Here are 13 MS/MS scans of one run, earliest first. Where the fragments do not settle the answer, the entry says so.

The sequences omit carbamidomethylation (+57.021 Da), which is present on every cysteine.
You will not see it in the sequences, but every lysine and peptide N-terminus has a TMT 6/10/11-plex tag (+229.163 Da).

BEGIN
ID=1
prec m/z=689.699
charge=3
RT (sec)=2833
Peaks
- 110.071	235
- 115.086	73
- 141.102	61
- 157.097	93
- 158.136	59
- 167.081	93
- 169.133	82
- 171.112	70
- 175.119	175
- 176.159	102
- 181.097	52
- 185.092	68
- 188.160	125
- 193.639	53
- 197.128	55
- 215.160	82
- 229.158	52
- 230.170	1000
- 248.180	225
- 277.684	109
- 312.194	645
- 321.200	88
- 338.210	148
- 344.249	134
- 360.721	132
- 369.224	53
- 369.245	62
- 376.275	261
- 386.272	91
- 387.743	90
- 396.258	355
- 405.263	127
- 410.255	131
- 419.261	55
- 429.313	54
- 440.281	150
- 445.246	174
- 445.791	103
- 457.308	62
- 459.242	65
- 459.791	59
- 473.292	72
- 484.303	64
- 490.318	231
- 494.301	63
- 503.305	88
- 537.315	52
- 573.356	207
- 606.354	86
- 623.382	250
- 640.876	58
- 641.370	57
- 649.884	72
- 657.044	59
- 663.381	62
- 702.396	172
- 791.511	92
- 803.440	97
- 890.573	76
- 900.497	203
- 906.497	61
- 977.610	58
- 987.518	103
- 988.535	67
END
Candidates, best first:
#1 RAPS(ph)PVVSPTEM(ox)NK [0.90]
Modified residues: phosphorylation on S4 and oxidation on M12; Theoretical neutral mass: 2066.0637 Da
Labelled peaks: 376.275 y1 | 490.318 y2 | 386.272 b1 | 193.639 b1^2+ | 457.308 b2 | 229.158 b2^2+ | 277.684 b3^2+ | 459.242 b6^2+ | 473.292 y2-17 | 573.356 y3-64 | 702.396 y4-64 | 803.440 y5-64 | 900.497 y6-64 | 440.281 b2-17 | 623.382 b4-98 | 312.194 b4-98^2+ | 360.721 b5-98^2+ | 410.255 b6-98^2+ | 459.791 b7-98^2+ | 503.305 b8-98^2+ | 429.313 a2 | 230.170 tag ion

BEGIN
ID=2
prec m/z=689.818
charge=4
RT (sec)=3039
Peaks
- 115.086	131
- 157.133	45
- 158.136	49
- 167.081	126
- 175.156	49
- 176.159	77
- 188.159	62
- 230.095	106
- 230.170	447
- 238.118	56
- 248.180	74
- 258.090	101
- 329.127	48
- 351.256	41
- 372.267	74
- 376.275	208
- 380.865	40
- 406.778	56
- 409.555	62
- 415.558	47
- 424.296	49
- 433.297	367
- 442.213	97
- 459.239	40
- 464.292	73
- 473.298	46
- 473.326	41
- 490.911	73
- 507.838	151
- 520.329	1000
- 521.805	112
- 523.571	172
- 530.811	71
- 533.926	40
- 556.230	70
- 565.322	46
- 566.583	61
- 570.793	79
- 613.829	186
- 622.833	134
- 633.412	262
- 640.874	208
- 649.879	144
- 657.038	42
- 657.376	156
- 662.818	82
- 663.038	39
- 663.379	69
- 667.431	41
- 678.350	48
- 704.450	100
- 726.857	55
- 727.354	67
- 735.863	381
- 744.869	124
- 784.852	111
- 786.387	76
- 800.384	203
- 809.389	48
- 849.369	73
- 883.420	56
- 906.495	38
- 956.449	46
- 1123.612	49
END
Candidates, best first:
#1 KRS(ph)DDS(ph)DEDEPCAISGK [0.99]
Modified residues: phosphorylation on S3 and phosphorylation on S6; Theoretical neutral mass: 2755.2382 Da
Labelled peaks: 376.275 y1 | 433.297 y2 | 520.329 y3 | 633.412 y4 | 704.450 y5 | 372.267 b2^2+ | 570.793 b5^2+ | 380.865 b5^3+ | 556.230 b9^3+ | 406.778 b3-98^2+ | 464.292 b4-98^2+ | 521.805 b5-98^2+ | 662.818 b7-98^2+ | 784.852 b9-98^2+ | 849.369 b10-98^2+ | 329.127 int(PCA) | 442.213 int(PCAI) | 230.170 tag ion

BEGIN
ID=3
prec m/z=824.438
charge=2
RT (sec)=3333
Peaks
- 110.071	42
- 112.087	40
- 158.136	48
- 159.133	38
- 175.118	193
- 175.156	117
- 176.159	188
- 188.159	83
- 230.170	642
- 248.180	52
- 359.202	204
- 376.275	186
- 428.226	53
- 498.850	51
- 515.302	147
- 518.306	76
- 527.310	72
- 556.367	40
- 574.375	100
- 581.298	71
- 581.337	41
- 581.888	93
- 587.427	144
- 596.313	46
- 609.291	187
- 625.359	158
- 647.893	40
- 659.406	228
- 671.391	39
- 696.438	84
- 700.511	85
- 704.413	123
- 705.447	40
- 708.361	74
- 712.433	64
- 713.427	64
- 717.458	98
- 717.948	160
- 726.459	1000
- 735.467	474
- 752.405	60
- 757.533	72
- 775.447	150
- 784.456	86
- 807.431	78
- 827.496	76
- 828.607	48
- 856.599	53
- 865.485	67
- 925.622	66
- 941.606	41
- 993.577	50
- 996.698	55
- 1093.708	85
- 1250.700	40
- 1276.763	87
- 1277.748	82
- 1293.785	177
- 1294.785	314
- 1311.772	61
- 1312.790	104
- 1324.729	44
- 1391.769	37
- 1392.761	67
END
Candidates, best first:
#1 KLGVS(ph)VS(ph)PSR [0.85]
Modified residues: phosphorylation on S5 and phosphorylation on S7; Theoretical neutral mass: 1646.8564 Da
Labelled peaks: 175.118 y1 | 359.202 y3 | 587.427 b1 | 700.511 b2 | 757.533 b3 | 856.599 b4 | 428.226 y4-98 | 925.622 b5-98 | 828.607 a4 | 775.447 p-98^2+ | 112.087 R-17 immonium | 230.170 tag ion

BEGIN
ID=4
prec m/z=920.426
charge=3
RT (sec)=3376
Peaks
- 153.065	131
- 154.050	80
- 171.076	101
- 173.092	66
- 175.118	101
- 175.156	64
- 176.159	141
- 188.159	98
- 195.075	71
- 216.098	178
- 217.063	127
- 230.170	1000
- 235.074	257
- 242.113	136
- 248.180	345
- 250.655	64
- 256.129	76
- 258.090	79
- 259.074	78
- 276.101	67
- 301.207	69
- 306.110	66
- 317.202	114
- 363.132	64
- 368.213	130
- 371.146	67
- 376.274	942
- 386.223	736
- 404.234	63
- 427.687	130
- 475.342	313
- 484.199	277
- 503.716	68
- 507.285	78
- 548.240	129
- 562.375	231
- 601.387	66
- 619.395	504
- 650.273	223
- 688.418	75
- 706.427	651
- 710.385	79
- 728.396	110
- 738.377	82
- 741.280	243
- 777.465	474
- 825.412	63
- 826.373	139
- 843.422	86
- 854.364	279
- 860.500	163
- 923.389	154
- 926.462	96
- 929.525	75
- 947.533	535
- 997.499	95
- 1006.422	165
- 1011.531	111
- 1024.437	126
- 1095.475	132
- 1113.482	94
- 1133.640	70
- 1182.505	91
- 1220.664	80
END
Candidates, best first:
#1 SS(ph)PCLSTASQM(ox)SSVSM(ox)ASGSVK [0.98]
Modified residues: phosphorylation on S2, oxidation on M11 and oxidation on M16; Theoretical neutral mass: 2758.2630 Da
Labelled peaks: 376.274 y1 | 475.342 y2 | 562.375 y3 | 619.395 y4 | 706.427 y5 | 777.465 y6 | 1011.531 y8 | 317.202 b1 | 484.199 b2 | 741.280 b4 | 854.364 b5 | 1113.482 b8 | 601.387 y4-18 | 688.418 y5-18 | 860.500 y7-64 | 947.533 y8-64 | 1133.640 y10-64 | 1220.664 y11-64 | 386.223 b2-98 | 843.422 b6-98 | 923.389 b6-18 | 1024.437 b7-18 | 1095.475 b8-18 | 1182.505 b9-18 | 826.373 a5 | 173.092 int(TA) | 216.098 int(SQ) | 217.063 int(M(ox)S-18) | 235.074 int(M(ox)S) | 258.090 int(PC) | 276.101 int(QM(ox)) | 306.110 int(SM(ox)A) | 363.132 int(SQM(ox)) | 230.170 tag ion

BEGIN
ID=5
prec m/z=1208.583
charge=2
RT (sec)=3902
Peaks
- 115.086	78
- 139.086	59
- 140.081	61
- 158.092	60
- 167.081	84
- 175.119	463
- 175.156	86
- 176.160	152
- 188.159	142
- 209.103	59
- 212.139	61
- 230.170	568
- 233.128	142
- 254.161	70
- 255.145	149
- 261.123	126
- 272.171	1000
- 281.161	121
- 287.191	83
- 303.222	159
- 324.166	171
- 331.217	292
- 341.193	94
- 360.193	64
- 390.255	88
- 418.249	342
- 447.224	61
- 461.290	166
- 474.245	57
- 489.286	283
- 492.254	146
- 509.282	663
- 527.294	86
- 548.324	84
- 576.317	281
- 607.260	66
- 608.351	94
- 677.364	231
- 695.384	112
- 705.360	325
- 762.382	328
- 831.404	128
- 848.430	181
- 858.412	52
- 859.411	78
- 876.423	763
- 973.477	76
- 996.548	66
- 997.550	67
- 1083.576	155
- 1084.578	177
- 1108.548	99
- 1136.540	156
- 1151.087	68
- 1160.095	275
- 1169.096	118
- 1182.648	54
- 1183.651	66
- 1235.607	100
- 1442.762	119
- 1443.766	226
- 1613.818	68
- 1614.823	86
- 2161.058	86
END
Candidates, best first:
#1 TSASEGNPYVSSTLSVPAS(ph)PR [0.99]
Modified residues: phosphorylation on S19; Theoretical neutral mass: 2415.1522 Da
Labelled peaks: 175.119 y1 | 272.171 y2 | 607.260 y5 | 331.217 b1 | 418.249 b2 | 489.286 b3 | 576.317 b4 | 705.360 b5 | 762.382 b6 | 876.423 b7 | 973.477 b8 | 1136.540 b9 | 1235.607 b10 | 158.092 y1-17 | 254.161 y2-18 | 255.145 y2-17 | 341.193 y3-98 | 509.282 y5-98 | 608.351 y6-98 | 695.384 y7-98 | 996.548 y10-98 | 1083.576 y11-98 | 1182.648 y12-98 | 1442.762 y14-98 | 1613.818 y16-98 | 858.412 b7-18 | 303.222 a1 | 390.255 a2 | 461.290 a3 | 548.324 a4 | 677.364 a5 | 848.430 a7 | 1108.548 a9 | 233.128 int(PY-28) | 261.123 int(PY) | 360.193 int(PYV) | 447.224 int(PYVS) | 230.170 tag ion | 997.550 y10-98 13C | 1084.578 y11-98 13C | 1183.651 y12-98 13C | 1614.823 y16-98 13C

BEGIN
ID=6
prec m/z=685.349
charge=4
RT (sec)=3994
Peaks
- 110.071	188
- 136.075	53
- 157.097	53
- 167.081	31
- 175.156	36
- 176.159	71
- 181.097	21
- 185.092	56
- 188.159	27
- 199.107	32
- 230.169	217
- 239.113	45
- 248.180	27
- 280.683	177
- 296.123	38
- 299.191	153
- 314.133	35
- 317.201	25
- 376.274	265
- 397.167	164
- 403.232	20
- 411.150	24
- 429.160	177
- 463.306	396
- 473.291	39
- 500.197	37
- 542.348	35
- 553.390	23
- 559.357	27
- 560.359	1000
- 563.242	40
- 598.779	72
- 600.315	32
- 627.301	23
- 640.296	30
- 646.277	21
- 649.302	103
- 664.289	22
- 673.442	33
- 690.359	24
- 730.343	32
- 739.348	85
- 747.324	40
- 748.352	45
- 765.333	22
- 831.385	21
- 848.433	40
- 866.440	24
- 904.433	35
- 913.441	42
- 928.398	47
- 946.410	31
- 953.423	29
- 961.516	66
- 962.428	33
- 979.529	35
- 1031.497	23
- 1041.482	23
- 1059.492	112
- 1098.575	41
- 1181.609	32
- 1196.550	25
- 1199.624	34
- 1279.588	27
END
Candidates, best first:
#1 S(ph)PSTTYLHTPTPSEDAAIPSK [0.98]
Modified residues: phosphorylation on S1; Theoretical neutral mass: 2737.3617 Da
Labelled peaks: 376.274 y1 | 463.306 y2 | 560.359 y3 | 280.683 y3^2+ | 673.442 y4 | 397.167 b1 | 946.410 b6 | 1059.492 b7 | 1196.550 b8 | 598.779 b8^2+ | 649.302 b9^2+ | 748.352 b11^2+ | 962.428 b15^2+ | 542.348 y3-18 | 563.242 b3-18 | 664.289 b4-18 | 765.333 b5-18 | 848.433 b6-98 | 928.398 b6-18 | 961.516 b7-98 | 1041.482 b7-18 | 1098.575 b8-98 | 1199.624 b9-98 | 1279.588 b9-18 | 600.315 b9-98^2+ | 640.296 b9-18^2+ | 739.348 b11-18^2+ | 831.385 b13-18^2+ | 913.441 b15-98^2+ | 953.423 b15-18^2+ | 1031.497 a7 | 157.097 int(PS-28) | 167.081 int(PS-18) | 181.097 int(TP-18) | 185.092 int(PS) | 199.107 int(TP) | 239.113 int(HT) | 296.123 int(PSE-18) | 314.133 int(PSE) | 429.160 int(PSED) | 500.197 int(PSEDA) | 110.071 H immonium | 136.075 Y immonium | 230.169 tag ion

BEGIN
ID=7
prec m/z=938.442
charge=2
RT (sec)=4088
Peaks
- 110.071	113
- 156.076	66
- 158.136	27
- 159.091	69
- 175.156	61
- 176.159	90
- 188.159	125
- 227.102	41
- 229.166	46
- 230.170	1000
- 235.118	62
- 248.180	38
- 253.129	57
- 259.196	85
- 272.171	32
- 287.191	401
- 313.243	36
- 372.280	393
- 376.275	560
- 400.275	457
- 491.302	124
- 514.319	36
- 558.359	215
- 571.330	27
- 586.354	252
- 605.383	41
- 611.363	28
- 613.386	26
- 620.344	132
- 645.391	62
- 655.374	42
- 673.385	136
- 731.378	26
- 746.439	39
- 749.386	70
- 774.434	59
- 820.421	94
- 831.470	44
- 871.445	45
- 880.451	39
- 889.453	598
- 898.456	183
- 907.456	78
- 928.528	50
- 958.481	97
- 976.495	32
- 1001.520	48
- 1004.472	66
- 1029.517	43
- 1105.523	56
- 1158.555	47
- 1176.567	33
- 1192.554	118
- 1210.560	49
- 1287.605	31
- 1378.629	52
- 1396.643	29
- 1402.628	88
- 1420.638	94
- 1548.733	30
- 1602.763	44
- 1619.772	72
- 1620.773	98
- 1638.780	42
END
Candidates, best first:
#1 GLWSTDS(ph)AEEDK [0.95]
Modified residues: phosphorylation on S7; Theoretical neutral mass: 1874.8705 Da
Labelled peaks: 376.275 y1 | 491.302 y2 | 620.344 y3 | 749.386 y4 | 820.421 y5 | 287.191 b1 | 400.275 b2 | 586.354 b3 | 673.385 b4 | 774.434 b5 | 889.453 b6 | 731.378 y4-18 | 1004.472 y7-98 | 1105.523 y8-98 | 1192.554 y9-98 | 1378.629 y10-98 | 655.374 b4-18 | 871.445 b6-18 | 958.481 b7-98 | 1029.517 b8-98 | 1158.555 b9-98 | 1287.605 b10-98 | 1402.628 b11-98 | 259.196 a1 | 372.280 a2 | 558.359 a3 | 645.391 a4 | 746.439 a5 | 159.091 W immonium | 230.170 tag ion

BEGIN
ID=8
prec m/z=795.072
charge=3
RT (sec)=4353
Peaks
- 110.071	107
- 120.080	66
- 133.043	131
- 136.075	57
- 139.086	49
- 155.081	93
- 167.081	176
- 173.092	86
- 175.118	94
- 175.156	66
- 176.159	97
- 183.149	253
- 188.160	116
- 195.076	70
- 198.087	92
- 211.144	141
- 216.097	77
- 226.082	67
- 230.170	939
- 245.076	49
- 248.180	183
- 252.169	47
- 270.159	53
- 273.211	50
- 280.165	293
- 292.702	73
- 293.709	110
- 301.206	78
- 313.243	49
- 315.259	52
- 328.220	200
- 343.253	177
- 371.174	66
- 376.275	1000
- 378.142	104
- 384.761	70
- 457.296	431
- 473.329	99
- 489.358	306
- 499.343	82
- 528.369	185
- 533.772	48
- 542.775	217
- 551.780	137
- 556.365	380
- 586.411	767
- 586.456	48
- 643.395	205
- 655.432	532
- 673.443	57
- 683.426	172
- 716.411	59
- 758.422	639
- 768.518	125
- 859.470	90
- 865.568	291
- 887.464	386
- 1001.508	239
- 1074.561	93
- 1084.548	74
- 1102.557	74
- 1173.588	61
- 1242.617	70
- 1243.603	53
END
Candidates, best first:
#1 LNVSDENTASCPLS(ph)PIK [0.99]
Modified residues: phosphorylation on S14; Theoretical neutral mass: 2382.1908 Da
Labelled peaks: 376.275 y1 | 489.358 y2 | 586.411 y3 | 293.709 y3^2+ | 343.253 b1 | 457.296 b2 | 556.365 b3 | 643.395 b4 | 758.422 b5 | 887.464 b6 | 1001.508 b7 | 1102.557 b8 | 1173.588 b9 | 655.432 y4-98 | 328.220 y4-98^2+ | 768.518 y5-98 | 384.761 y5-98^2+ | 865.568 y6-98 | 1084.548 b8-18 | 1242.617 b10-18 | 1243.603 b10-17 | 315.259 a1 | 528.369 a3 | 859.470 a6 | 1074.561 a8 | 155.081 int(TA-18) | 173.092 int(TA) | 183.149 int(PL-28) | 198.087 int(NT-18) | 211.144 int(PL) | 216.097 int(NT) | 245.076 int(DE) | 371.174 int(CPL) | 378.142 int(PLS(ph)) | 133.043 C(cam) immonium | 230.170 tag ion

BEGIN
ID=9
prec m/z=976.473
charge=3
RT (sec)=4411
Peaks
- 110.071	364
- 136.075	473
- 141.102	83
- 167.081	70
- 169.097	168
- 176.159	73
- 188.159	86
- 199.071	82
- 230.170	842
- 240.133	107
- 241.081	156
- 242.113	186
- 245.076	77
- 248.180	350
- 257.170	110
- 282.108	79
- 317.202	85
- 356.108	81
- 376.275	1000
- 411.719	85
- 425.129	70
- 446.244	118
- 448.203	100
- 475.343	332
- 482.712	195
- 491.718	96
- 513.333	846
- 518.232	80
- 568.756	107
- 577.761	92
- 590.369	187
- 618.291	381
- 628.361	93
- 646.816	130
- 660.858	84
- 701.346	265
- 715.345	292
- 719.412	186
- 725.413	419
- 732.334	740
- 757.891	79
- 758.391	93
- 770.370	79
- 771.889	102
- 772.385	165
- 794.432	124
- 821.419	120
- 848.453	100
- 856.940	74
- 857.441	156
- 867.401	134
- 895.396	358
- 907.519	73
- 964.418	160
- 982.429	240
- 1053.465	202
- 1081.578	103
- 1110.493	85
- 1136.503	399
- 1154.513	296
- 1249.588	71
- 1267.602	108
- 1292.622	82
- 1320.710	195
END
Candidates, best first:
#1 SEGDNYSATLLEPAASSLS(ph)PDHK [0.98]
Modified residues: phosphorylation on S19; Theoretical neutral mass: 2926.4003 Da
Labelled peaks: 376.275 y1 | 513.333 y2 | 257.170 y2^2+ | 628.361 y3 | 725.413 y4 | 317.202 b1 | 446.244 b2 | 618.291 b4 | 732.334 b5 | 895.396 b6 | 982.429 b7 | 1053.465 b8 | 1154.513 b9 | 1267.602 b10 | 794.432 y5-98 | 907.519 y6-98 | 1081.578 y8-98 | 1320.710 y11-98 | 660.858 y11-98^2+ | 964.418 b7-18 | 1136.503 b9-18 | 1249.588 b10-18 | 867.401 a6 | 141.102 int(PA-28) | 169.097 int(PA) | 240.133 int(PAA) | 110.071 H immonium | 136.075 Y immonium | 230.170 tag ion

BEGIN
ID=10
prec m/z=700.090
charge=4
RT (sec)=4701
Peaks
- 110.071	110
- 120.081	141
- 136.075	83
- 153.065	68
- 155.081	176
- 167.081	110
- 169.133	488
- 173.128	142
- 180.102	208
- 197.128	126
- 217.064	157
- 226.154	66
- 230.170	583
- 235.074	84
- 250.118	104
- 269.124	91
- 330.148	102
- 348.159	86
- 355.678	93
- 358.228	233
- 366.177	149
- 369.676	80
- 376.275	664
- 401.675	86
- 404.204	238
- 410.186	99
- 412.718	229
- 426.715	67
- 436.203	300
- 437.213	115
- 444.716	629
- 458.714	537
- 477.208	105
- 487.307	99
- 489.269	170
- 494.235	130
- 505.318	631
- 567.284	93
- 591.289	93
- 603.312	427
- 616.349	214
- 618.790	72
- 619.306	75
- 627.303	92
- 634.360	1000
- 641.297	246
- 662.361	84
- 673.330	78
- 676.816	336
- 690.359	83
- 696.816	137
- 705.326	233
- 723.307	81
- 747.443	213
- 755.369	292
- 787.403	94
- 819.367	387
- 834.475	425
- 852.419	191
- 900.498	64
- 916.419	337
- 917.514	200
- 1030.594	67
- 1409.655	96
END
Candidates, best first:
#1 QMNM(ox)S(ph)PPPGNAGPVIM(ox)SIEEK [0.98]
Modified residues: oxidation on M4, phosphorylation on S5 and oxidation on M16; Theoretical neutral mass: 2796.3303 Da
Labelled peaks: 376.275 y1 | 505.318 y2 | 634.360 y3 | 747.443 y4 | 834.475 y5 | 358.228 b1 | 489.269 b2 | 603.312 b3 | 487.307 y2-18 | 616.349 y3-18 | 917.514 y6-64 | 1030.594 y7-64 | 819.367 b5-98 | 916.419 b6-98 | 1409.655 b12-98 | 269.124 int(PGN) | 330.148 int(IM(ox)S-18) | 348.159 int(IM(ox)S) | 366.177 int(PPGN) | 437.213 int(PPGNA) | 494.235 int(PPGNAG) | 230.170 tag ion

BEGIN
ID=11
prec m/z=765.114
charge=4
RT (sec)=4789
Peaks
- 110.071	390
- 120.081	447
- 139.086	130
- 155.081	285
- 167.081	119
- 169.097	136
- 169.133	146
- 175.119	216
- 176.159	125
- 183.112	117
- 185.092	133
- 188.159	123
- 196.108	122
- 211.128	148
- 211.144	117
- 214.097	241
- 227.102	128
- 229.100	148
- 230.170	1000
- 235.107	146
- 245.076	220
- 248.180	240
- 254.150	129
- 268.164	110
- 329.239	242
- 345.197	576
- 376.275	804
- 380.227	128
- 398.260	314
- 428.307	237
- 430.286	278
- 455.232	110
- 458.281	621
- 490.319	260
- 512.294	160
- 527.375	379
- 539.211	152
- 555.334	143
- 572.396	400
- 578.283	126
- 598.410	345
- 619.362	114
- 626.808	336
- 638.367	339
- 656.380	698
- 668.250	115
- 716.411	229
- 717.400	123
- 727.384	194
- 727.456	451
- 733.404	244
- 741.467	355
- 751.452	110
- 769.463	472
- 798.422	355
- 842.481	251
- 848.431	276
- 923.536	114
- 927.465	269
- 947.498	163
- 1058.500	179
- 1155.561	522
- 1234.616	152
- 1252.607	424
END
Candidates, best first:
#1 DLPTIPGVTS(ph)PSSDEPPMEASQSHLR [0.60]
#2 DLPTIPGVT(ph)SPSSDEPPMEASQSHLR [0.15]
#3 DLPTIPGVTSPSS(ph)DEPPMEASQSHLR [0.10]
#4 DLPTIPGVTSPS(ph)SDEPPMEASQSHLR [0.10]
The doubt is over which residue is modified.
Labelled peaks, taking the likeliest candidate: 175.119 y1 | 512.294 y4 | 727.384 y6 | 798.422 y7 | 927.465 y8 | 1058.500 y9 | 1155.561 y10 | 578.283 y10^2+ | 1252.607 y11 | 626.808 y11^2+ | 345.197 b1 | 458.281 b2 | 555.334 b3 | 656.380 b4 | 769.463 b5 | 923.536 b7 | 455.232 y8-18^2+ | 638.367 b4-18 | 751.452 b5-18 | 430.286 a2 | 741.467 a5 | 155.081 int(PG) | 167.081 int(PS-18) | 185.092 int(PS) | 211.144 int(LP) | 227.102 int(EP) | 229.100 int(PM) | 245.076 int(DE) | 254.150 int(PGV) | 268.164 int(IPG) | 110.071 H immonium | 230.170 tag ion

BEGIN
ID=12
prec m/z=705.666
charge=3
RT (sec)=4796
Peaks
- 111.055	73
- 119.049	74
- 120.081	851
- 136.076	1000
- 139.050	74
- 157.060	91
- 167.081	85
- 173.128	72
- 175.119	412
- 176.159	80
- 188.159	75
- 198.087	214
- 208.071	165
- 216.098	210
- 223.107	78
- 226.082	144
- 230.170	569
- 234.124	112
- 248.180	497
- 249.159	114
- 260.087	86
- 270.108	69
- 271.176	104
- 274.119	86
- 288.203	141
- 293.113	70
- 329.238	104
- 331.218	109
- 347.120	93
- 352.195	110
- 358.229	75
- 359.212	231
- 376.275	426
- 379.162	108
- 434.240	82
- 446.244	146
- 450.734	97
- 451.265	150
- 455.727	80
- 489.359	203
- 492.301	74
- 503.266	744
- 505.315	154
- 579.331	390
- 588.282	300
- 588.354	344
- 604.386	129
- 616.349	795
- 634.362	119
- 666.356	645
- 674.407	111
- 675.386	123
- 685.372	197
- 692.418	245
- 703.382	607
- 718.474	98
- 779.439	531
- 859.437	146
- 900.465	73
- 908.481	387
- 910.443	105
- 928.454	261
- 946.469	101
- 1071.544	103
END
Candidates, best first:
#1 ESGLSSS(ph)SYELSQYIR [0.40]
#2 ESGLSS(ph)SSYELSQYIR [0.25]
#3 ESGLSSSS(ph)YELSQYIR [0.25]
The doubt is over which residue is modified.
Labelled peaks, taking the likeliest candidate: 175.119 y1 | 288.203 y2 | 451.265 y3 | 666.356 y5 | 779.439 y6 | 908.481 y7 | 1071.544 y8 | 359.212 b1 | 446.244 b2 | 503.266 b3 | 616.349 b4 | 703.382 b5 | 271.176 y2-17 | 434.240 y3-17 | 685.372 b5-18 | 859.437 b7-98 | 946.469 b8-98 | 331.218 a1 | 588.354 a4 | 675.386 a5 | 198.087 int(SQ-18) | 216.098 int(SQ) | 293.113 int(YE) | 379.162 int(SQY) | 136.076 Y immonium | 230.170 tag ion

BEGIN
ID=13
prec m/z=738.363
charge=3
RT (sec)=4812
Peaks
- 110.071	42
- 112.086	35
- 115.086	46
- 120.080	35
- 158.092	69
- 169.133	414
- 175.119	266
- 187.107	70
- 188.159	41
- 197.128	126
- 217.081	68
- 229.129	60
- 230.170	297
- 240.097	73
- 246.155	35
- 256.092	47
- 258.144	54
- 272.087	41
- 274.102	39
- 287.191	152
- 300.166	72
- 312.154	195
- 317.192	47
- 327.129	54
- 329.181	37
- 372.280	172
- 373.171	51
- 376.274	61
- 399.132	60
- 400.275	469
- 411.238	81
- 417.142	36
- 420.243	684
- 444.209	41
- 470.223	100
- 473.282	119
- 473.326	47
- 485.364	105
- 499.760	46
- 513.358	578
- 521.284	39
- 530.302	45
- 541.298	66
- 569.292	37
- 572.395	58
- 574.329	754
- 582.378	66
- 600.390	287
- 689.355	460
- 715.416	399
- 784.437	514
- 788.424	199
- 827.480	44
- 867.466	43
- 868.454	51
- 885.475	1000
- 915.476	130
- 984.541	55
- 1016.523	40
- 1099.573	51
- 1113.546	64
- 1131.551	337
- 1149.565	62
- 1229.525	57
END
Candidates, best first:
#1 GLLSDS(ph)MTDVPVDTGVAAR [0.90]
#2 GLLSDSMT(ph)DVPVDTGVAAR [0.05]
The doubt is over which residue is modified.
Modified residues: phosphorylation on S6; Theoretical neutral mass: 2212.0650 Da
Labelled peaks, taking the likeliest candidate: 175.119 y1 | 246.155 y2 | 317.192 y3 | 473.282 y5 | 574.329 y6 | 689.355 y7 | 788.424 y8 | 885.475 y9 | 984.541 y10 | 1099.573 y11 | 287.191 b1 | 400.275 b2 | 513.358 b3 | 600.390 b4 | 715.416 b5 | 1229.525 b9 | 158.092 y1-17 | 229.129 y2-17 | 300.166 y3-17 | 867.466 y9-18 | 868.454 y9-17 | 582.378 b4-18 | 784.437 b6-98 | 915.476 b7-98 | 1016.523 b8-98 | 1131.551 b9-98 | 372.280 a2 | 485.364 a3 | 572.395 a4 | 169.133 int(VP-28) | 197.128 int(VP) | 217.081 int(TD) | 256.092 int(DTG-18) | 258.144 int(TGV) | 274.102 int(DTG) | 312.154 int(DVP) | 329.181 int(TGVA) | 373.171 int(VDTG) | 470.223 int(PVDTG) | 569.292 int(PVDTGV) | 112.086 R-17 immonium | 230.170 tag ion

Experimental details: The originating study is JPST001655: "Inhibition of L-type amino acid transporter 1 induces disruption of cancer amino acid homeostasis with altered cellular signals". Taxon: Homo sapiens. Digestion enzyme: trypsin. Which instrument? Q Exactive.